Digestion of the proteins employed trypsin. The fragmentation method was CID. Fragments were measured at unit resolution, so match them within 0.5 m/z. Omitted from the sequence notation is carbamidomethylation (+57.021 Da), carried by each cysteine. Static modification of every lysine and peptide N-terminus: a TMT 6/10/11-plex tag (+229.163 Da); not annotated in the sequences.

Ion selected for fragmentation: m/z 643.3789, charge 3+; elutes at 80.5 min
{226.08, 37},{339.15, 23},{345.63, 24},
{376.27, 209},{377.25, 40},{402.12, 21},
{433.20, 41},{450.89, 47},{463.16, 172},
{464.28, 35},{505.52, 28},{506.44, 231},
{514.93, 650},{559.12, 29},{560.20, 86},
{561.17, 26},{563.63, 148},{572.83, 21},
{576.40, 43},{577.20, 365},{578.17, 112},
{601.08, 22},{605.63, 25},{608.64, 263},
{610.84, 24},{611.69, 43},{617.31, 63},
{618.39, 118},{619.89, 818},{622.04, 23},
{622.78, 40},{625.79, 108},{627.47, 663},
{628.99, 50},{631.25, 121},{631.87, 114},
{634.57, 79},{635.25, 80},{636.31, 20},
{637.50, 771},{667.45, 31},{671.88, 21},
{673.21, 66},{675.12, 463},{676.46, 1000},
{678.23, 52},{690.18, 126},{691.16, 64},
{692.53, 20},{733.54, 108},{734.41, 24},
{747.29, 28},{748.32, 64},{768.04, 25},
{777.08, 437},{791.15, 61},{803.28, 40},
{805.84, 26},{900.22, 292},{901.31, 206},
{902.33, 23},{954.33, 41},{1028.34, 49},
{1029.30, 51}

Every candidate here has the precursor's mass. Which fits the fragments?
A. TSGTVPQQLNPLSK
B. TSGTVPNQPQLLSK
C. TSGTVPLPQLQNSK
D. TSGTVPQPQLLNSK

Best fit: D

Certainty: very strong
Labelled peaks:
| m/z | ion |
|---|---|
| 376.27 | y1 |
| 377.25 | y1 M+1 |
| 463.16 | y2 |
| 464.28 | y2 M+1 |
| 514.93 | y7²⁺ |
| 560.20 | y3-NH3 |
| 561.17 | y3-NH3 M+1 |
| 563.63 | b9²⁺ |
| 577.20 | y3 |
| 578.17 | y3 M+1 |
| 618.39 | y9-H2O²⁺ |
| 619.89 | b10²⁺ |
| 627.47 | y9²⁺ |
| 637.50 | prec-H2O³⁺ |
| 673.21 | y4-NH3 |
| 675.12 | b5 |
| 676.46 | b11²⁺ |
| 690.18 | y4 |
| 691.16 | y4 M+1 |
| 733.54 | b12²⁺ |
| 777.08 | b13²⁺ |
| 803.28 | y5 |
| 900.22 | b7 |
| 901.31 | b7 M+1 |
| 1028.34 | y7 |